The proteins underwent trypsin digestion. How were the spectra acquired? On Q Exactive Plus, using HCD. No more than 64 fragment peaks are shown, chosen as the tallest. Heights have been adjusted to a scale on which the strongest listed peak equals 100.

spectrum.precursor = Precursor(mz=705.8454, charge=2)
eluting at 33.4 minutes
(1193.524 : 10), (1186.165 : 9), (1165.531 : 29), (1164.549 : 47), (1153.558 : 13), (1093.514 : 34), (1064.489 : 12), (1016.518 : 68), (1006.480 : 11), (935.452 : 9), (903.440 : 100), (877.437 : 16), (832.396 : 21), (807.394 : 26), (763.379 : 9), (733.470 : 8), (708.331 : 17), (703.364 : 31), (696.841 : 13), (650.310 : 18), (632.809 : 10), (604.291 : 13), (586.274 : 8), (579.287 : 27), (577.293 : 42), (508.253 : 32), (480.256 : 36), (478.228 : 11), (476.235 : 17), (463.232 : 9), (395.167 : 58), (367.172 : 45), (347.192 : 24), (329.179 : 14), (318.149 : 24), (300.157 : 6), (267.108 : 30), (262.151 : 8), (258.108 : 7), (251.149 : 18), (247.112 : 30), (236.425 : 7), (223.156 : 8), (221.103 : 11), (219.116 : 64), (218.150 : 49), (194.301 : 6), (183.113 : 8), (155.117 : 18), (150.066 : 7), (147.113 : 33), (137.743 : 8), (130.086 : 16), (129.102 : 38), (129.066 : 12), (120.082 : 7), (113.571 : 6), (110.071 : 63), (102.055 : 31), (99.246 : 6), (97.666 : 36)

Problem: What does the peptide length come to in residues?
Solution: The peptide has 13 residues.

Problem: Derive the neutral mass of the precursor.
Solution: 1409.676 Da, from (m/z − 1.00728) × 2.

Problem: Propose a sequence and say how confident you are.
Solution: GAEHLAQ(deam)VQEEAK
Confidence: almost certain

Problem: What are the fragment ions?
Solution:
147.11: y1
218.15: y2
347.19: y3
476.24: y4
604.29: y5
703.36: y6
832.40: y7
903.44: y8
1016.52: y9
577.29: y10^2
129.07: b2
258.11: b3
395.17: b4
508.25: b5
579.29: b6
708.33: b7
807.39: b8
935.45: b9
1064.49: b10
1193.52: b11
129.10: y1-H2O
130.09: y1-NH3
329.18: y3-H2O
586.27: y5-H2O
632.81: y11-H2O^2
367.17: a4
480.26: a5
696.84: parent-H2O^2
223.16: internal-HL-CO
251.15: internal-HL
267.11: internal-EH
300.16: internal-AQ(deam)V
102.06: E immonium
110.07: H immonium